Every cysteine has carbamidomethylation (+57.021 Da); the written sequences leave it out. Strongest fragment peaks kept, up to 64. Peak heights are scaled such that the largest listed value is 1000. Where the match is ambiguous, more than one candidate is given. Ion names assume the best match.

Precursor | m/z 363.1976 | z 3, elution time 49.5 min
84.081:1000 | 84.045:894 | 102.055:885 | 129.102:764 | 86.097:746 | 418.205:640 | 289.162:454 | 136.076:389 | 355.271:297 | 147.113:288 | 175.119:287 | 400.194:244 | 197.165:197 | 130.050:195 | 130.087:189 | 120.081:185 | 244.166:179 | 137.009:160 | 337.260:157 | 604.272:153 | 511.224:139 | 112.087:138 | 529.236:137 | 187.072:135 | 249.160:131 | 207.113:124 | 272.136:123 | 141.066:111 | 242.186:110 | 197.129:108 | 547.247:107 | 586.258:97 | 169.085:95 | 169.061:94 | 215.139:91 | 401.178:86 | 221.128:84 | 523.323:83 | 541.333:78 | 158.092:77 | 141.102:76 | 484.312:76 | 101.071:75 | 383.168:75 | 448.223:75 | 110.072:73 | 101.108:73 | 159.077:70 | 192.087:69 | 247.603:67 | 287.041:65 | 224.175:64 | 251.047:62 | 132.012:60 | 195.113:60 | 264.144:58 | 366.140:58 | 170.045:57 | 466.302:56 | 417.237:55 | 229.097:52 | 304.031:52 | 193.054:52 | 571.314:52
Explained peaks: 84.08 (immonium K-NH3), 84.05 (immonium E-H2O), 102.06 (immonium E), 86.10 (immonium L/I), 418.21 (y3), 289.16 (y2), 355.27 (b3), 175.12 (y1), 400.19 (y3-H2O), 337.26 (b3-H2O), 604.27 (y5), 112.09 (immonium R-NH3), 529.24 (y4-H2O), 272.14 (y2-NH3), 242.19 (b2), 547.25 (y4), 586.26 (y5-H2O), 401.18 (y3-NH3), 523.32 (b5-H2O), 541.33 (b5), 158.09 (y1-NH3), 484.31 (b4), 101.11 (a1), 224.18 (b2-H2O), 466.30 (b4-H2O)
Candidate sequences:
1. KLLEGEENR, probability 99%
Chemical formula: C45H78N14O17
Intensity explained: 59%
Cleavages seen: 7 of 8
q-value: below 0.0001
Order taken from the database: K1-L2

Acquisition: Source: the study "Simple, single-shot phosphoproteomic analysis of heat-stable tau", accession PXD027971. Species listed for the study: Macaca mulatta and Rattus norvegicus. Sample conditions: material: dorsolateral prefrontal cortex; time: 19.5 years of age; age group: aged, low tau phosphorylation; extract: heat-stable fraction, total lysate (unenriched). Digested with trypsin. Instrument | Q Exactive.